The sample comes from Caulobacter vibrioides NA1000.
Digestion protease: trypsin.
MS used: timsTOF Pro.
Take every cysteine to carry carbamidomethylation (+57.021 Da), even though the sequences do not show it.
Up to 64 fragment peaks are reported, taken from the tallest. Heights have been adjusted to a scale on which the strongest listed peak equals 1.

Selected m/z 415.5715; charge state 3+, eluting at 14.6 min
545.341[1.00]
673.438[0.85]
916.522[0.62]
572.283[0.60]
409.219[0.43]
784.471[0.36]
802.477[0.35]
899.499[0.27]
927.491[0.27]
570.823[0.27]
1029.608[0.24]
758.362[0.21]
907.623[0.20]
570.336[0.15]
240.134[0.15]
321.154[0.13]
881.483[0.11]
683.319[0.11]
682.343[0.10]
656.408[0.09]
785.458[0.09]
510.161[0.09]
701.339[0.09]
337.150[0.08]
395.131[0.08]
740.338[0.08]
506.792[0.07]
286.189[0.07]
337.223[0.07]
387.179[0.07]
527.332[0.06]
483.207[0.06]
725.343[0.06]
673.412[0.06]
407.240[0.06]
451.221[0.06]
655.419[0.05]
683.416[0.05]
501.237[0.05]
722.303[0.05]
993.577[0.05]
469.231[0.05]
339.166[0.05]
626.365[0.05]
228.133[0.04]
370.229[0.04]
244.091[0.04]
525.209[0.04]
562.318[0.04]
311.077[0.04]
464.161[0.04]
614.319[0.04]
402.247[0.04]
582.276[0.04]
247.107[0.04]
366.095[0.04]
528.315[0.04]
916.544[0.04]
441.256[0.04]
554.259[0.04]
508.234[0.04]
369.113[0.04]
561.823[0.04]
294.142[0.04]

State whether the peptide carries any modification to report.
No, none to report.

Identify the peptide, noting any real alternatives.
SQLNEKELKR, probability 99%

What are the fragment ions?
y4 = 545.341; y5 = 673.438; y5++ = 337.223; y6 = 802.477; y7 = 916.522; y8 = 1029.608; y2-NH3 = 286.189; y4-H2O = 527.332; y4-NH3 = 528.315; y5-H2O = 655.419; y5-NH3 = 656.408; y6-H2O = 784.471; y6-NH3 = 785.458; y7-NH3 = 899.499; y8-NH3++ = 506.792; y9-H2O++ = 570.336; y9-NH3++ = 570.823; b5-H2O = 554.259; int. LN = 228.133; int. NE = 244.091

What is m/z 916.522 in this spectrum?
You are looking at y7 at m/z 916.522, which corresponds to the last 7 residues (NEKELKR), charge 1+.

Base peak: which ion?
m/z 545.341 represents y4, namely the last 4 residues (ELKR), charge 1+.

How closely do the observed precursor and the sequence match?
Calculated m/z: 415.5701; error: +3.4 ppm.

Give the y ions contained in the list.
y4, y5, y6, y7 and y8.